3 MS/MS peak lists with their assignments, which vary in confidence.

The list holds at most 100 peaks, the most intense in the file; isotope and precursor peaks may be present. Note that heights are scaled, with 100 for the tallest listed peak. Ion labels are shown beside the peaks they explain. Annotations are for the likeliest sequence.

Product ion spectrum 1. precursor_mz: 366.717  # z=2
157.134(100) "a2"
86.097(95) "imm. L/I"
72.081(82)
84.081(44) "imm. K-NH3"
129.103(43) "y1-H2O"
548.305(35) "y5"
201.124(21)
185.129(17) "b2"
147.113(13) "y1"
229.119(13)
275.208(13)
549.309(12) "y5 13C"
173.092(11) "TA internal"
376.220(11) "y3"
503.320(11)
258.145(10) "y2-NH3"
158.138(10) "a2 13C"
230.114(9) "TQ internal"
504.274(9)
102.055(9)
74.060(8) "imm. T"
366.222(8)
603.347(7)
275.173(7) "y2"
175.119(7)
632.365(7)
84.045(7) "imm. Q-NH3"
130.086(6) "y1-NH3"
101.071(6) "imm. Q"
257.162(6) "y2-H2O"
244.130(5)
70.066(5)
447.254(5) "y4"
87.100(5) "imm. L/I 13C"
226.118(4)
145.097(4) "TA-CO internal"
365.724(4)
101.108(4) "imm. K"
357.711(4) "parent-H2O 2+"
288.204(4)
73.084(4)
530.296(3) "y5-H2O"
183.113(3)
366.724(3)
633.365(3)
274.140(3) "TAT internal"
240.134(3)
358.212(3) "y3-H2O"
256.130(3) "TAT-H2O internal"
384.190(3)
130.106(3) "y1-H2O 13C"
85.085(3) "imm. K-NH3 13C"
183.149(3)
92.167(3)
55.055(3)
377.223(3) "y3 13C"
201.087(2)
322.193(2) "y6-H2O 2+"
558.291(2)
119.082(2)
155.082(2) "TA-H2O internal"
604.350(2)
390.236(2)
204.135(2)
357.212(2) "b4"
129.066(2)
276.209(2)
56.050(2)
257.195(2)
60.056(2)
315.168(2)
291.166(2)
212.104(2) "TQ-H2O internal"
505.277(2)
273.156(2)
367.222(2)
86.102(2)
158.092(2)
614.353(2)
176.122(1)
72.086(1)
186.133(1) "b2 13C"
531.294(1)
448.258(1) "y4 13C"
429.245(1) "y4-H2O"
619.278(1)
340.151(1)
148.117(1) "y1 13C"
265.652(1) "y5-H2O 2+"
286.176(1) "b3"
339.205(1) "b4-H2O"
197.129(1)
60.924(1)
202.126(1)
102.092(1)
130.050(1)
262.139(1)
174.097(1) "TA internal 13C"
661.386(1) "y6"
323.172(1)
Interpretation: AITATQK (prob. 0.99)

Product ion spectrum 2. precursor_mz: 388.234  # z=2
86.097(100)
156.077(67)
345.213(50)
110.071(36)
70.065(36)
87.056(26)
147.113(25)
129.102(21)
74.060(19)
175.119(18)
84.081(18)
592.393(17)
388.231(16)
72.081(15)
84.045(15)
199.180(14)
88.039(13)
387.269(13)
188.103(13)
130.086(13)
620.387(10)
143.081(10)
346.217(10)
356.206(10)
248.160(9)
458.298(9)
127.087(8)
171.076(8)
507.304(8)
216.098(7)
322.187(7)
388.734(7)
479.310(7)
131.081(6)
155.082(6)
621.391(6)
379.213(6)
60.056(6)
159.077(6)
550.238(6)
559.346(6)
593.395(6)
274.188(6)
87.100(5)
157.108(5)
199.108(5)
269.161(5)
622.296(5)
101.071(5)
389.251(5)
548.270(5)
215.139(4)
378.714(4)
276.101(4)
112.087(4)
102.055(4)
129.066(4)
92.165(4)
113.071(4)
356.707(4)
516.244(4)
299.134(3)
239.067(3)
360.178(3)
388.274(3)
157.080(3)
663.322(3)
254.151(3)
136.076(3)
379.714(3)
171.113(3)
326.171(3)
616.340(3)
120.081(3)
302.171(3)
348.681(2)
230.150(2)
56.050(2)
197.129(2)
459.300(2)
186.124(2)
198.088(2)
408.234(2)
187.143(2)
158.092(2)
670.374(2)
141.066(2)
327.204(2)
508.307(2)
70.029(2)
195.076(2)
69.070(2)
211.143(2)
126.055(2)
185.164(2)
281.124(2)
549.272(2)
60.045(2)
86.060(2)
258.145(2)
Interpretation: no peptide assigned

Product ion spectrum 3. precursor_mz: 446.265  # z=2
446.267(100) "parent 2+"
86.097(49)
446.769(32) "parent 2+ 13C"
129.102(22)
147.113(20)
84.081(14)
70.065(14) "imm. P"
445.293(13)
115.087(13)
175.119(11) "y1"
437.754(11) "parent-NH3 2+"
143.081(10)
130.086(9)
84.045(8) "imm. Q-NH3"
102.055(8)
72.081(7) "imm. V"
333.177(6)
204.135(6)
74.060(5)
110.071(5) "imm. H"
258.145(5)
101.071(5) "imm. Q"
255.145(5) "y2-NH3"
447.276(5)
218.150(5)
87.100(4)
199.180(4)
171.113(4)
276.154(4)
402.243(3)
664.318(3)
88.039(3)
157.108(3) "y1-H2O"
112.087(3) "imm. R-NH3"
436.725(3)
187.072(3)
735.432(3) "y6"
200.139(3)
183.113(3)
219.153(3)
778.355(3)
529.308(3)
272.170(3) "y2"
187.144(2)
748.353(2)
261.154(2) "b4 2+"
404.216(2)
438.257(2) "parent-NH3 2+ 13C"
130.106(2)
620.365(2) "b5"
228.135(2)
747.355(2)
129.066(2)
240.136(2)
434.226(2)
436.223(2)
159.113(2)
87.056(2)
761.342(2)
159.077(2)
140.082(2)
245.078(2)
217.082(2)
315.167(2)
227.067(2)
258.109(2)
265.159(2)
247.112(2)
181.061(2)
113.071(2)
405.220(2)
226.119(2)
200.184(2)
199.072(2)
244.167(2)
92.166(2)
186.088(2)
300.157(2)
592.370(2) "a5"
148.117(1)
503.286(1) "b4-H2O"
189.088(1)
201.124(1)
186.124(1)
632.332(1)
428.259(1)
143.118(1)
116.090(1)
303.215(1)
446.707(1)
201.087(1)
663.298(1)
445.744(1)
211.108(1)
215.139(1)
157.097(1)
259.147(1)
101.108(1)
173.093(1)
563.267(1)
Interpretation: RQVHVPR (prob. 0.35) or RVQHVPR (prob. 0.15)
Another sequence also explains some of the peaks.

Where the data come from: Sample: Mus musculus. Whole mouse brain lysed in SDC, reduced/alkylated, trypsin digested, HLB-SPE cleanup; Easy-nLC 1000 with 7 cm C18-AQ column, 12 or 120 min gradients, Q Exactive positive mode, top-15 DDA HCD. Proteins were cut into peptides with trypsin. MS instrument: Q Exactive | fragmentation: HCD.